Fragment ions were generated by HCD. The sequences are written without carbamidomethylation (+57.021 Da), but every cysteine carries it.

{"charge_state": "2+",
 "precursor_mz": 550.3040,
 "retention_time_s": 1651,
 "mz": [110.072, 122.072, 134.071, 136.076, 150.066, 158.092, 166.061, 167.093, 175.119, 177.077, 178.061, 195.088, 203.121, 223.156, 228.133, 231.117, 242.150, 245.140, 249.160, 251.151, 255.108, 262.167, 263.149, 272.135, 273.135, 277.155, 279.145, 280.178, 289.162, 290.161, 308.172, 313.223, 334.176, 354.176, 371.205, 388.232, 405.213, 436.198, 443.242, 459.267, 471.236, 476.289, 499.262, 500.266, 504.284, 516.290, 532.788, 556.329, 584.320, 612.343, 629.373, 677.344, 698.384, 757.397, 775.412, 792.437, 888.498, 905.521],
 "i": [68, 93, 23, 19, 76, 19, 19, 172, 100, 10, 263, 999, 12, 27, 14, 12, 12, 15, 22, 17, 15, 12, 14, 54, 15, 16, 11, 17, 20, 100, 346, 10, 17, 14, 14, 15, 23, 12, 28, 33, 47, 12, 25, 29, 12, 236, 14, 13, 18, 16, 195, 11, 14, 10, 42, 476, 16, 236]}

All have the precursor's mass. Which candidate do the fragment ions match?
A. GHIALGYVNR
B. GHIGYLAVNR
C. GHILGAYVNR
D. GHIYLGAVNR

Option D. Matched b and y ions per candidate: 7 for A, 8 for B, 7 for C and 12 for D.

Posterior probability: 0.99
Assigned peaks: immonium H 110.072 | immonium Y 136.076 | y1-NH3 158.092 | a2 167.093 | y1 175.119 | b2-H2O 177.077 | b2 195.088 | int(HI-CO) 223.156 | int(GAV) 228.133 | int(LGA) 242.150 | int(IY-CO) 249.160 | int(HI) 251.151 | y2-NH3 272.135 | int(IY) 277.155 | a3 280.178 | y2 289.162 | b3-H2O 290.161 | b3 308.172 | int(YLG) 334.176 | y3-NH3 371.205 | y3 388.232 | int(YLGA) 405.213 | a4 443.242 | y4 459.267 | b4 471.236 | y5-NH3 499.262 | y5 516.290 | a5 556.329 | b5 584.320 | y6-NH3 612.343 | y6 629.373 | y7-NH3 775.412 | y7 792.437 | y8-NH3 888.498 | y8 905.521